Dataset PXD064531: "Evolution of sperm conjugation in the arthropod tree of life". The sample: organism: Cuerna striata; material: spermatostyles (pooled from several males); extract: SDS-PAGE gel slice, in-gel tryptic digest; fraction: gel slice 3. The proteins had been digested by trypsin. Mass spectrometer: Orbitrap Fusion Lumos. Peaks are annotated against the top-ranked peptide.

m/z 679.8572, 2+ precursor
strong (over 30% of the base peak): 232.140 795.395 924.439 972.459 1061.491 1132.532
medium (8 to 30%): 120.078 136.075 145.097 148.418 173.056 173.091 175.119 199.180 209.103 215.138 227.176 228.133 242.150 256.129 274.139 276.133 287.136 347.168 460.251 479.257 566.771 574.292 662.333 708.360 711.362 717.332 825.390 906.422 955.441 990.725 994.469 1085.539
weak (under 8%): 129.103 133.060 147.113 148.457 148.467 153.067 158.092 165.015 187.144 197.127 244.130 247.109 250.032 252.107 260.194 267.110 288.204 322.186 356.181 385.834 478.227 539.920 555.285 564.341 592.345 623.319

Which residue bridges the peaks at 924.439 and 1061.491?
The difference is 137.052, which corresponds to histidine (H), residue mass 137.059.

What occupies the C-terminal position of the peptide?
Arginine, symbol R.

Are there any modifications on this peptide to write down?
No, there is none to report.

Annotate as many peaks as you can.
175.12 is y1 +R | 288.20 is y2 +L | 708.36 is y5 +YEQ | 795.40 is y6 +S | 924.44 is y7 +E | 1061.49 is y8 +H | 1132.53 is y9 +A | 566.77 is y9²⁺ | 623.32 is y10²⁺ +L | 227.18 is b2 +IL | 158.09 is y1-NH3 | 906.42 is y7-H2O | 199.18 is a2 | 209.10 is AH internal | 242.15 is QL internal | 267.11 is HE internal | 322.19 is LAH internal | 136.08 is Imm-Y

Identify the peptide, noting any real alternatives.
ILAHESYEQLR
Confidence: 0.99

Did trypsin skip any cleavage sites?
No missed sites.

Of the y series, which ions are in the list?
y1, y2, y5, y6, y7, y8, y9 and y10.

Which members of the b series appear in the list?
b2.